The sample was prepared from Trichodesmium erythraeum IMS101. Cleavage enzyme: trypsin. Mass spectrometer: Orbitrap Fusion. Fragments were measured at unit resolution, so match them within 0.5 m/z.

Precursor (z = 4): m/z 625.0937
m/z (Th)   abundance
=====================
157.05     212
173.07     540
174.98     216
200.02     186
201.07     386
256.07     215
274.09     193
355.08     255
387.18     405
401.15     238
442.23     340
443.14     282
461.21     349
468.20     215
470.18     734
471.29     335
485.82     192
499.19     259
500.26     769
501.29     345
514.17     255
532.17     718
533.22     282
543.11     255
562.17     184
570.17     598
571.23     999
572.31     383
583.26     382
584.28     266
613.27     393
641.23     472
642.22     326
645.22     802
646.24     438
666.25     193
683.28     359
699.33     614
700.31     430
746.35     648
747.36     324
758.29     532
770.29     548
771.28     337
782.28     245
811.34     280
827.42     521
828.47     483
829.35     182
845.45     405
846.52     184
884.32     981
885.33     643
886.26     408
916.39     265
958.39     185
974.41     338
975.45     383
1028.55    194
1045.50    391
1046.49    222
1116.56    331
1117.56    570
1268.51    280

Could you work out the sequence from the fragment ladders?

The precursor ion at m/z 625.0937 carries charge 4+, so its neutral mass is 2496.346 Da.

y ladder from the C-terminus, baseline water + proton = 19.018:
y1 174.98: +155.96 = R
y2 274.09: +99.11 = V
y3 387.18: +113.09 = L/I
y4 500.26: +113.08 = L/I
y5 571.23: +70.97 = A
y6 699.33: +128.10 = K/Q
y7 827.42: +128.09 = K/Q
y8 974.41: +146.99 = F
y9 1045.50: +71.09 = A
y10 1116.56: +71.06 = A
From the final y ion to the whole peptide (MH+): 1380.79 = an unassigned stretch

We read the b series from the N-terminus, starting from a proton (1.007):
b 442.23: +441.22 = an unassigned stretch
b 570.17: +127.94 = K/Q
b 641.23: +71.06 = A
b 770.29: +129.06 = E
b 884.32: +114.03 = N
b 1268.51: +384.19 = an unassigned stretch

The complement of y 1116.56 lies 113.29 from b 1268.51: L/I

The steps fix <441.22>(K/Q)AEN<384.19>LAAF(K/Q)(K/Q)ALLVR, where a mass stands for residues that they leave open. I and L are not distinguished.

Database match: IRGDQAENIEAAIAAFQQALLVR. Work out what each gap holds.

441.22: IRGD, 441.234 by calculation
384.19: IEAA, 384.201 by calculation
Peptide mass: 2496.345 Da (calculated).

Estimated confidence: very high, 99%
Fragment matches:
174.98,y1
274.09,y2
387.18,y3
500.26,y4
571.23,y5
699.33,y6
827.42,y7
974.41,y8
1045.50,y9
1116.56,y10
1028.55,y19^2
442.23,b4
570.17,b5
641.23,b6
770.29,b7
884.32,b8
499.19,b9^2
1268.51,b12
157.05,y1-H2O
256.07,y2-H2O
501.29,y4 13C
572.31,y5 13C
771.28,b7 13C
885.33,b8 13C
1046.49,y9 13C